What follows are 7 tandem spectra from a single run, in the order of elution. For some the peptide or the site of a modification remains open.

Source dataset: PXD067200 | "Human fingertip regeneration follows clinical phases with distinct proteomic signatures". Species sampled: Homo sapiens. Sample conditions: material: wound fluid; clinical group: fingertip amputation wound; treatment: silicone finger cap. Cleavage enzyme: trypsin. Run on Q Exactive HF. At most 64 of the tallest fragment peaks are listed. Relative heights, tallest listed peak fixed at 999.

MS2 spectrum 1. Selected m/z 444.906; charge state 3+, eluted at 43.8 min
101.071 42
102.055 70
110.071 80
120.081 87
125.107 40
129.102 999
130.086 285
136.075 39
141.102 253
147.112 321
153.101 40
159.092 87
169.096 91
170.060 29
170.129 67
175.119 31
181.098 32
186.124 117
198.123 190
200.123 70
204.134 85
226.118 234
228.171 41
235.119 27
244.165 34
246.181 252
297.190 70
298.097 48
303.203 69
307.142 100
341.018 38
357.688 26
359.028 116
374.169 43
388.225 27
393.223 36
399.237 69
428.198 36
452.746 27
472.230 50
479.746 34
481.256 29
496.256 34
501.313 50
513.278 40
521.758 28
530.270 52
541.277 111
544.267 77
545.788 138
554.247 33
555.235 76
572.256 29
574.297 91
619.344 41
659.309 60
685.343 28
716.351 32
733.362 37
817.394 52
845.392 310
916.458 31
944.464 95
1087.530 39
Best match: GKWE(+57.02)RPFEVK
Reliability: toss-up
Runners-up: GK(+57.02)WERPFEVK [long shot]
Observed mass: 1331.696 Da
Fragment ions (best match): 102.055 (immonium E); 120.081 (immonium F); 129.102 (y1-18); 130.086 (y1-17); 147.112 (y1); 159.092 (immonium W); 169.096 (b2-17); 186.124 (b2); 228.171 (y2-18); 246.181 (y2); 357.688 (b5^2); 374.169 (internal PFE); 388.225 (y6^2); 479.746 (b7^2); 481.256 (y7^2); 530.270 (internal RPFE); 544.267 (b8^2); 574.297 (y8^2); 619.344 (y5); 1087.530 (b8)

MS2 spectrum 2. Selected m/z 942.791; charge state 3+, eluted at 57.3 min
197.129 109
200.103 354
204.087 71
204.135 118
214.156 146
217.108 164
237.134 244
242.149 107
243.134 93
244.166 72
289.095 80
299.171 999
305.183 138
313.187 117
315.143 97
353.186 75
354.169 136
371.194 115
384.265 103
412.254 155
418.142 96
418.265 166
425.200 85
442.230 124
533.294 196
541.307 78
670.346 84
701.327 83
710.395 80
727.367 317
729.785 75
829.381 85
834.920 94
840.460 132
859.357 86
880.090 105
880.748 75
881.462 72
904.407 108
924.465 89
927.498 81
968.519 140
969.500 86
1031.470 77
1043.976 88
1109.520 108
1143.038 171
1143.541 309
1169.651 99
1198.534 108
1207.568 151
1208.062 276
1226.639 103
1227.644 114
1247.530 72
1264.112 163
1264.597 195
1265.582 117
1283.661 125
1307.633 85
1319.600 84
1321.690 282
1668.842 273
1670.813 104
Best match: VAQLEAQC(+57.02)QEPC(+57.02)K(+58.01)DTVQIHDITGK
Reliability: long shot
Runners-up: none
Observed mass: 2825.351 Da
Fragment ions: 204.135 (y2); 299.171 (b3); 305.183 (y3); 313.187 (internal AQL); 353.186 (internal QLE-18); 371.194 (internal QLE); 412.254 (b4); 418.142 (internal C(+57.02)QE); 418.265 (y4); 442.230 (internal AQLE); 533.294 (y5); 541.307 (b5); 670.346 (y6); 1043.976 (y17^2); 1143.541 (y19^2); 1208.062 (y20^2); 1226.639 (y11); 1227.644 (y11 13C); 1264.597 (y21^2); 1319.600 (y22-18^2)

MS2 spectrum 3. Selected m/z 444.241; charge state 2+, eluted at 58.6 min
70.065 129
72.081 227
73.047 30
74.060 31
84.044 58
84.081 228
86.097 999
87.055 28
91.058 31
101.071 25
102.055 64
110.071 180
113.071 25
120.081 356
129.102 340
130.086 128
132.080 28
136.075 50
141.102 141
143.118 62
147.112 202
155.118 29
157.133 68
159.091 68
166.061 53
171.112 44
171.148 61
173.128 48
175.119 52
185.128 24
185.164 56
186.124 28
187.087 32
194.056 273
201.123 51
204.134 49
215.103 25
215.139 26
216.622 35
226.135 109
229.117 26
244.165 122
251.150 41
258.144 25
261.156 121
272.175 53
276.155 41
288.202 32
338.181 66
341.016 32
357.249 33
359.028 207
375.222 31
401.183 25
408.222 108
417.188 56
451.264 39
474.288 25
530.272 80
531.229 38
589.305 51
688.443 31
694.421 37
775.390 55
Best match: (+26.02)-SRM(+15.99)NLPK
Reliability: long shot
Runners-up: none
Observed mass: 886.467 Da
Fragment ions: 70.065 (immonium P); 84.081 (immonium K-17); 86.097 (immonium L/I); 87.055 (immonium N); 129.102 (y1-18); 130.086 (y1-17); 147.112 (y1); 244.165 (y2); 357.249 (y3); 417.188 (b3); 531.229 (b4)

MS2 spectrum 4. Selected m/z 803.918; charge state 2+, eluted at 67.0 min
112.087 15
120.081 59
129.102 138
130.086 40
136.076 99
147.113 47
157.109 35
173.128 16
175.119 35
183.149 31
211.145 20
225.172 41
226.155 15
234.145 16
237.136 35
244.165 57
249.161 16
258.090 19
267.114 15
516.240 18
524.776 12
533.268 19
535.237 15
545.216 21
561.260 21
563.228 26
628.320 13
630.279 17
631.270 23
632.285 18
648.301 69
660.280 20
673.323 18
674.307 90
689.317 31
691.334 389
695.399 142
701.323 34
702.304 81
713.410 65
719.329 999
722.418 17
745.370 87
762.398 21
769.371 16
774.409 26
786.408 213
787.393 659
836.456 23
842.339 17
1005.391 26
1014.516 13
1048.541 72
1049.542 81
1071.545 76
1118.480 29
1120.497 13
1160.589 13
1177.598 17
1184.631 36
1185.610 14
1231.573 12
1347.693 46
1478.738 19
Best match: KMYLGYEYVTAIR
Reliability: very likely
Runners-up: none
Monoisotopic mass: 1605.8225 Da | Bond coverage: 7 of 12 | Observed mass: 1605.821 Da
Fragment ions: 112.087 (immonium R-17); 136.076 (immonium Y); 157.109 (y1-18); 175.119 (y1); 722.418 (y6); 1014.516 (y8); 1071.545 (y9); 1184.631 (y10); 1231.573 (b10-17); 1347.693 (y11); 1478.738 (y12)

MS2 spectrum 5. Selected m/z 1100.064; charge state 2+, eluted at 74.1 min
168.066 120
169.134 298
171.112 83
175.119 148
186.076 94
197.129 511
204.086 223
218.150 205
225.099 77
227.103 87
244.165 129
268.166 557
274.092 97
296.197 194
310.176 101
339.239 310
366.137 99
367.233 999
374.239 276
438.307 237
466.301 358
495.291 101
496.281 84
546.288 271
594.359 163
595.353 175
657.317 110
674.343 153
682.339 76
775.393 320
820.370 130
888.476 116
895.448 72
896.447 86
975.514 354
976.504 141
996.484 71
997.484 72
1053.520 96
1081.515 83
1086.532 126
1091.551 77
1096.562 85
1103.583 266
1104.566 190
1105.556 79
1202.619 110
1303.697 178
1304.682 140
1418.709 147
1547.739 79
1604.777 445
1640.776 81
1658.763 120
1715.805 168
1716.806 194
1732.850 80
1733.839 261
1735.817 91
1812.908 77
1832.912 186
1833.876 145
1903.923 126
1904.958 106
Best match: VPVAVQ(+0.98)GEDTVQSLTQGDGVAK
Reliability: very likely
Runners-up: none
Monoisotopic mass: 2198.1067 Da | Bond coverage: 17 of 21 | Observed mass: 2198.113 Da
Fragment ions: 169.134 (a2); 171.112 (internal VA); 197.129 (b2); 218.150 (y2); 268.166 (internal PVA); 296.197 (b3); 339.239 (a4); 367.233 (b4); 374.239 (y4); 438.307 (a5); 466.301 (b5); 546.288 (y6); 595.353 (b6); 657.317 (y7-17); 674.343 (y7); 775.393 (y8); 888.476 (y9); 896.447 (b9); 975.514 (y10); 997.484 (b10); 1086.532 (y11-17); 1091.551 (precursor-17^2); 1096.562 (b11); 1103.583 (y11); 1202.619 (y12); 1303.697 (y13); 1418.709 (y14); 1547.739 (y15); 1604.777 (y16); 1715.805 (y17-18); 1716.806 (y17-17); 1733.839 (y17); 1832.912 (y18); 1903.923 (y19)

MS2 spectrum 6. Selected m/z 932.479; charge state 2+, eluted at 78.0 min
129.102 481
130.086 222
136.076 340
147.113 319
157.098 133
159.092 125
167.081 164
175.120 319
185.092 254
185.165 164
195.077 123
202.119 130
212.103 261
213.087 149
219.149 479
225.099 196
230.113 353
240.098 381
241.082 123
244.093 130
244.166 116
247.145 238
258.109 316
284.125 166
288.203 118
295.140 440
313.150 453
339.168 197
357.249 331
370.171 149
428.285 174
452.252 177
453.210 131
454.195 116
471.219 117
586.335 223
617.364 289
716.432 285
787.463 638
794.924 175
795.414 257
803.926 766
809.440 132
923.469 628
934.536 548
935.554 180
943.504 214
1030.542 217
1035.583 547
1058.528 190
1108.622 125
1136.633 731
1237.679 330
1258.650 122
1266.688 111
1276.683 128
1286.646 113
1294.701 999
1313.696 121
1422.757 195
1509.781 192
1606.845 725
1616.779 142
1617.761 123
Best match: QEPSQGTTTFAVTS(+27.99)ILR
Reliability: toss-up
Runners-up: QEPSQGTTTFAVT(+27.99)SILR [long shot]
Observed mass: 1862.943 Da
Fragment ions (best match): 157.098 (internal PS-28); 167.081 (internal PS-18); 175.120 (y1); 185.092 (internal PS); 230.113 (a2); 240.098 (b2-18); 241.082 (b2-17); 258.109 (b2); 288.203 (y2); 295.140 (internal PSQ-18); 313.150 (internal PSQ); 370.171 (internal PSQG); 471.219 (internal PSQGT); 617.364 (y5); 716.432 (y6); 787.463 (y7); 794.924 (y15-18^2); 795.414 (y15-17^2); 803.926 (y15^2); 923.469 (precursor-18^2); 934.536 (y8); 1035.583 (y9); 1136.633 (y10); 1237.679 (y11); 1276.683 (y12-18); 1294.701 (y12); 1422.757 (y13); 1509.781 (y14); 1606.845 (y15)

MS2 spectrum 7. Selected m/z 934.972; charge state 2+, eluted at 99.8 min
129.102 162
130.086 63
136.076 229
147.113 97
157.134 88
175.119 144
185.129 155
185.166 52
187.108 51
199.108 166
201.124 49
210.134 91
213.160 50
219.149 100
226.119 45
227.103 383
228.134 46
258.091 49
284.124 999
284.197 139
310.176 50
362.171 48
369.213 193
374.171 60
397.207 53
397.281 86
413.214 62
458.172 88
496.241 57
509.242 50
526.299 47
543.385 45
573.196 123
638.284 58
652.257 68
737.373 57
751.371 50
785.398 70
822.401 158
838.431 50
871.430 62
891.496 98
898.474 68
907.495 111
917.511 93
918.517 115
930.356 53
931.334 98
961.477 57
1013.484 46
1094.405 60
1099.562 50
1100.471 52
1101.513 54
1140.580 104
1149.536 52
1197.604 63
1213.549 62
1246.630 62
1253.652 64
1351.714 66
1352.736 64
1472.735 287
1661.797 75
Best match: (+26.02)-EAGIPEFYDYDVALIK
Reliability: toss-up
Runners-up: none
Observed mass: 1867.929 Da
Fragment ions: 129.102 (y1-18); 130.086 (y1-17); 136.076 (immonium Y); 147.113 (y1); 199.108 (a2); 227.103 (b2); 284.124 (b3); 284.197 (internal VAL); 369.213 (a4); 374.171 (internal PEF); 397.207 (b4); 397.281 (internal VALI); 543.385 (y5); 652.257 (internal PEFYD); 1099.562 (y9); 1246.630 (y10); 1472.735 (y12)